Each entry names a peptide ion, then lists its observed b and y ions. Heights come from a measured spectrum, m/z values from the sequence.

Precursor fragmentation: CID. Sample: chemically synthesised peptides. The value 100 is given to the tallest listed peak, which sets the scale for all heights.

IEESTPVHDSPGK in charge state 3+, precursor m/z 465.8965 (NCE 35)
147.113: 1 (y_1)
204.134: 1 (y_2)
243.134: 18 (b_2)
252.127: 1 (y_5^2)
301.187: 1 (y_3)
320.656: 1 (y_6^2)
370.190: 1 (y_7^2)
372.177: 2 (b_3)
388.219: 2 (y_4)
418.717: 4 (y_8^2)
447.222: 1 (b_8^2)
459.209: 1 (b_4)
469.241: 1 (y_9^2)
503.246: 2 (y_5)
504.735: 1 (b_9^2)
512.757: 7 (y_10^2)
548.251: 1 (b_10^2)
560.256: 2 (b_5)
577.278: 100 (y_11^2)
625.288: 1 (b_12^2)
640.305: 2 (y_6)
641.799: 18 (y_12^2)
657.309: 1 (b_6)
739.373: 1 (y_7)
756.377: 1 (b_7)
836.426: 2 (y_8)
937.474: 1 (y_9)
1008.463: 1 (b_9)
1024.506: 1 (y_10)
1095.495: 1 (b_10)

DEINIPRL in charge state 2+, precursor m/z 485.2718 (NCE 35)
245.077: 40 (b_2)
288.203: 4 (y_2)
306.695: 1 (y_5^2)
358.161: 27 (b_3)
363.237: 20 (y_6^2)
385.256: 100 (y_3)
419.725: 77 (b_7^2)
427.758: 15 (y_7^2)
472.204: 16 (b_4)
498.340: 20 (y_4)
585.288: 48 (b_5)
612.383: 60 (y_5)
682.341: 3 (b_6)
725.467: 36 (y_6)
838.442: 23 (b_7)

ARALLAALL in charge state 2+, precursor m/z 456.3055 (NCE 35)
132.102: 2 (y_1)
206.637: 1 (b_4^2)
228.146: 1 (b_2)
245.186: 8 (y_2)
298.698: 1 (b_6^2)
299.183: 1 (b_3)
316.223: 3 (y_3)
334.216: 9 (b_7^2)
387.260: 2 (y_4)
390.758: 100 (b_8^2)
412.267: 2 (b_4)
420.787: 1 (y_8^2)
500.344: 1 (y_5)
525.351: 4 (b_5)
596.388: 8 (b_6)
613.428: 1 (y_6)
667.425: 29 (b_7)
684.465: 1 (y_7)
780.509: 22 (b_8)
840.567: 1 (y_8)

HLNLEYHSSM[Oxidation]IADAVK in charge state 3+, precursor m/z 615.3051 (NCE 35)
183.100: 1 (b_3^2)
246.181: 4 (y_2)
251.150: 31 (b_2)
252.145: 5 (y_5^2)
304.164: 1 (b_5^2)
317.218: 25 (y_3)
365.193: 4 (b_3)
382.205: 2 (y_7^2)
385.695: 1 (b_6^2)
432.245: 7 (y_4)
454.225: 27 (b_7^2)
469.237: 5 (y_9^2)
478.277: 5 (b_4)
497.741: 23 (b_8^2)
503.282: 10 (y_5)
537.766: 12 (y_10^2)
541.257: 9 (b_9^2)
607.320: 58 (b_5)
614.774: 1 (b_10^2)
616.366: 1 (y_6)
619.298: 2 (y_11^2)
671.316: 13 (b_11^2)
683.819: 7 (y_12^2)
706.835: 6 (b_12^2)
740.361: 16 (y_13^2)
763.402: 8 (y_7)
764.348: 79 (b_13^2)
770.383: 40 (b_6)
797.383: 100 (y_14^2)
799.867: 34 (b_14^2)
849.401: 25 (b_15^2)
850.434: 37 (y_8)
853.925: 54 (y_15^2)
907.442: 7 (b_7)
937.466: 44 (y_9)
994.474: 2 (b_8)
1074.525: 5 (y_10)
1081.506: 1 (b_9)
1237.588: 3 (y_11)
1341.626: 1 (b_11)
1366.631: 1 (y_12)
1412.663: 1 (b_12)
1479.715: 1 (y_13)

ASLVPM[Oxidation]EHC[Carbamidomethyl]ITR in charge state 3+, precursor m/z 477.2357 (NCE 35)
159.076: 3 (b_2)
175.119: 1 (y_1)
195.129: 1 (y_3^2)
272.160: 8 (b_3)
275.144: 1 (y_4^2)
276.167: 1 (y_2)
371.229: 19 (b_4)
389.251: 1 (y_3)
408.195: 1 (y_6^2)
441.213: 1 (b_8^2)
468.282: 2 (b_5)
481.713: 1 (y_7^2)
521.228: 1 (b_9^2)
530.239: 100 (y_8^2)
549.281: 1 (y_4)
577.770: 1 (b_10^2)
579.773: 28 (y_9^2)
615.317: 1 (b_6)
628.294: 1 (b_11^2)
679.831: 6 (y_11^2)
686.340: 2 (y_5)
744.360: 1 (b_7)
815.383: 1 (y_6)
881.419: 1 (b_8)
1059.471: 1 (y_8)

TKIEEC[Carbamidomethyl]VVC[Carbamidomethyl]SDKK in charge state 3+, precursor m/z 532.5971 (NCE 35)
172.121: 1 (b_3^2)
195.621: 1 (y_3^2)
230.150: 7 (b_2)
239.137: 1 (y_4^2)
275.208: 13 (y_2)
301.163: 1 (b_5^2)
319.152: 2 (y_5^2)
343.234: 3 (b_3)
368.687: 3 (y_6^2)
381.179: 2 (b_6^2)
390.235: 1 (y_3)
418.221: 1 (y_7^2)
430.713: 2 (b_7^2)
472.277: 2 (b_4)
477.267: 4 (y_4)
480.247: 1 (b_8^2)
498.236: 2 (y_8^2)
560.262: 2 (b_9^2)
562.757: 5 (y_9^2)
601.319: 3 (b_5)
627.279: 9 (y_10^2)
637.297: 18 (y_5)
661.292: 13 (b_11^2)
683.821: 100 (y_11^2)
725.339: 1 (b_12^2)
736.366: 12 (y_6)
747.868: 1 (y_12^2)
761.350: 6 (b_6)
835.434: 2 (y_7)
860.418: 10 (b_7)
959.487: 7 (b_8)
995.465: 1 (y_8)
1119.517: 1 (b_9)
1124.507: 1 (y_9)
1206.549: 1 (b_10)
1253.550: 1 (y_10)
1321.576: 1 (b_11)